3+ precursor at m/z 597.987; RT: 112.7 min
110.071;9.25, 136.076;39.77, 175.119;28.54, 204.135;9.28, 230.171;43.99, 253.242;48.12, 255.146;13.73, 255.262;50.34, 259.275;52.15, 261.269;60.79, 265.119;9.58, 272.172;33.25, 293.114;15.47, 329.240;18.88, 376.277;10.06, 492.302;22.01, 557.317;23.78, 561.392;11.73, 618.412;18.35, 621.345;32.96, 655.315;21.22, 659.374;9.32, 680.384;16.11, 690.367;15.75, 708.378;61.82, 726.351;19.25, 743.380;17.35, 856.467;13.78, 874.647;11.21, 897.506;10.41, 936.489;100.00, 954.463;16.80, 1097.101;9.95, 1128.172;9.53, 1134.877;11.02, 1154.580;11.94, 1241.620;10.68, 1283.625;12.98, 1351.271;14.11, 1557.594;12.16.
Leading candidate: [TMT6plex]-VYESLDLADERPR
Confidence: confident, 99%
Chemical formula: C75[13C]4H127N20[15N]O26; Calculated mass: 1790.9366 Da; Backbone bonds with an ion: 9 of 12; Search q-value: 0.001; Order not shown by the fragments: L5-D6, A8-D9, E10-R11
Assigned peaks:
110.071;9.25 "unknown", 136.076;39.77 "immonium Y", 175.119;28.54 "y1", 204.135;9.28 "unknown", 230.171;43.99 "intact tag", 253.242;48.12 "unknown", 255.146;13.73 "y2-NH3", 255.262;50.34 "unknown", 259.275;52.15 "unknown", 261.269;60.79 "unknown", 265.119;9.58 "internal YE-CO", 272.172;33.25 "y2", 293.114;15.47 "internal YE", 329.240;18.88 "b1", 376.277;10.06 "unknown", 492.302;22.01 "b2", 557.317;23.78 "y4", 561.392;11.73 "unknown", 618.412;18.35 "unknown", 621.345;32.96 "b3", 655.315;21.22 "y5-NH3", 659.374;9.32 "unknown", 680.384;16.11 "a4", 690.367;15.75 "b4-H2O", 708.378;61.82 "b4", 726.351;19.25 "y6-NH3", 743.380;17.35 "y6", 856.467;13.78 "y7", 874.647;11.21 "unknown", 897.506;10.41 "unknown", 936.489;100.00 "b6", 954.463;16.80 "y8-NH3", 1097.101;9.95 "unknown", 1128.172;9.53 "unknown", 1134.877;11.02 "unknown", 1154.580;11.94 "y10-NH3", 1241.620;10.68 "unknown", 1283.625;12.98 "y11-NH3", 1351.271;14.11 "unknown", 1557.594;12.16 "unknown".

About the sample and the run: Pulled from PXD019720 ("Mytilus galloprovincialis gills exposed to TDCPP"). The sample derives from Mytilus galloprovincialis. Conditions of this sample: run type: fraction series; material: gills; mixed conditions: control, solvent control (acetone) and TDCPP 10 µg/L at 7 and 28 days; extract: high pH reversed-phase peptide fraction; fraction: fraction 2. Proteolytic enzyme: trypsin. MS instrument: LTQ Orbitrap Elite.